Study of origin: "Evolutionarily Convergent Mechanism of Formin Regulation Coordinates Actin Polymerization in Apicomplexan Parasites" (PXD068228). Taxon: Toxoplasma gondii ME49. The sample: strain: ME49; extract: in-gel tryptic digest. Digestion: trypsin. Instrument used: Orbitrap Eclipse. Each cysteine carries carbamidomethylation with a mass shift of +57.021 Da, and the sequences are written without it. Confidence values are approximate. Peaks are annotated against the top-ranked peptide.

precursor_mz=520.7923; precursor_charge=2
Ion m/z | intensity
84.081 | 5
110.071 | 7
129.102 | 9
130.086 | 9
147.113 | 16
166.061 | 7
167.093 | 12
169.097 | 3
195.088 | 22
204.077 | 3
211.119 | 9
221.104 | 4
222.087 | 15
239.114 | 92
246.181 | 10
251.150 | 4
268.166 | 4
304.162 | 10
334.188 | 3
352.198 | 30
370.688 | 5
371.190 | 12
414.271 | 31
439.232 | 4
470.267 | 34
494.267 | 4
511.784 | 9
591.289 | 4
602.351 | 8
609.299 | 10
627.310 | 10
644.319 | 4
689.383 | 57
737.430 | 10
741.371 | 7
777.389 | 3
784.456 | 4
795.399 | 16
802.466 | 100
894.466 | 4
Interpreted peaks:
147.11	y1 +K
246.18	y2 +V
414.27	y4 +PA
602.35	y6 +ST
689.38	y7 +S
802.47	y8 +L
470.27	y9++ +H
239.11	b2 +TH
352.20	b3 +L
439.23	b4 +S
627.31	b6 +ST
795.40	b8 +PA
894.47	b9 +V
129.10	y1-H2O
130.09	y1-NH3
784.46	y8-H2O
221.10	b2-H2O
334.19	b3-H2O
609.30	b6-H2O
777.39	b8-H2O
211.12	a2
511.78	prec-H2O++
169.10	int PA
251.15	int HL
268.17	int PAV
84.08	imm(K-NH3)
110.07	imm(H)
First choice: THLSSTPAVK, probability 99%
Calculated mass: 1039.5662 Da
Precursor mass error: +3.7 ppm
Explained intensity: 81%
Bond coverage: 7 of 9
Protein match: Omega secalin, putative (TGME49_231960, S8EZU9)
Location: 1459-1468
Taxon: Toxoplasma gondii
Residues the ladder does not order: S5-T6, P7-A8